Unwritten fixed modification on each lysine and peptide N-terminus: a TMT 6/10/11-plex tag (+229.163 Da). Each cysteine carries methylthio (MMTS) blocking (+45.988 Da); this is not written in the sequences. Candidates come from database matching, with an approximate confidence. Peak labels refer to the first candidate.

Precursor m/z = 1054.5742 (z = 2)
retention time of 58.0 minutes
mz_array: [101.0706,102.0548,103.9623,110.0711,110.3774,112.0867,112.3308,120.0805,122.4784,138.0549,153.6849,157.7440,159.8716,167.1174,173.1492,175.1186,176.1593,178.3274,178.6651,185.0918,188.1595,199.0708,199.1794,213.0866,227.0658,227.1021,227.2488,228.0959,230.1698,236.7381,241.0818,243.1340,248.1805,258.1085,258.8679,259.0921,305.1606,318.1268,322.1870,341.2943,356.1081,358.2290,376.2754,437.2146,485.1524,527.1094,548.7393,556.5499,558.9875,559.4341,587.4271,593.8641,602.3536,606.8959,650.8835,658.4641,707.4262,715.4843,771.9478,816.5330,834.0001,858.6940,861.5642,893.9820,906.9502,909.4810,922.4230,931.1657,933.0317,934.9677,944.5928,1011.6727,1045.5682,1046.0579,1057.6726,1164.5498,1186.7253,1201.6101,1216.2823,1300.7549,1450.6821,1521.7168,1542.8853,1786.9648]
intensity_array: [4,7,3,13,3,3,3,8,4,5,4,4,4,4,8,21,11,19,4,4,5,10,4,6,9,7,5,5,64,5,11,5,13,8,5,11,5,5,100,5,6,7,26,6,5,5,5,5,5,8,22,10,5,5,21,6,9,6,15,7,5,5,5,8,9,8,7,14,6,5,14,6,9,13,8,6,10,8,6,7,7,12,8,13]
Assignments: 175.1186 (y(1) +R); 322.1870 (y(2) +F); 437.2146 (y(3) +D); 922.4230 (y(7)); 1164.5498 (y(9) +IE); 1450.6821 (y(12) +GTQ); 1521.7168 (y(13) +A); 587.4271 (b(1) +K); 658.4641 (b(2) +A); 715.4843 (b(3) +G); 816.5330 (b(4) +T); 944.5928 (b(5) +Q); 1057.6726 (b(6) +I); 1186.7253 (b(7) +E); 593.8641 (b(7)(2+)); 1300.7549 (b(8) +N); 650.8835 (b(8)(2+)); 707.4262 (b(9)(2+) +I); 1542.8853 (b(10) +E); 771.9478 (b(10)(2+)); 1786.9648 (b(12) +ED); 893.9820 (b(12)(2+)); 305.1606 (y(2)-17); 559.4341 (a(1)); 1045.5682 (parent-18(2+)); 1046.0579 (parent-17(2+)); 241.0818 (EE-18 internal); 243.1340 (IE internal); 259.0921 (EE internal); 101.0706 (immonium Q); 102.0548 (immonium E); 112.0867 (immonium R-17); 120.0805 (immonium F); 230.1698 (cleaved tag)
Top hit: KAGTQIENIEEDFR
Probability: 0.99
Modifications: only the fixed ones
Calculated monoisotopic mass: 2107.1315 Da
Error: +1.1 ppm
Matched intensity: 59%
Backbone bonds with an ion: 13 of 13
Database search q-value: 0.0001
Precursor neutral mass: 2107.134 Da
Order not fixed by the main ion series: none

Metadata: The biological source of the sample is Mus musculus. Sample details: strain: C57BL/6J; material: quadriceps muscle; extract: TiO2 phosphopeptide enrichment (acetyl-lysine flow-through); sex: male; mixed groups: young, aged, aged + Corylin, pooled reference. The enzyme used for digestion was trypsin. Instrument = Orbitrap Fusion Lumos.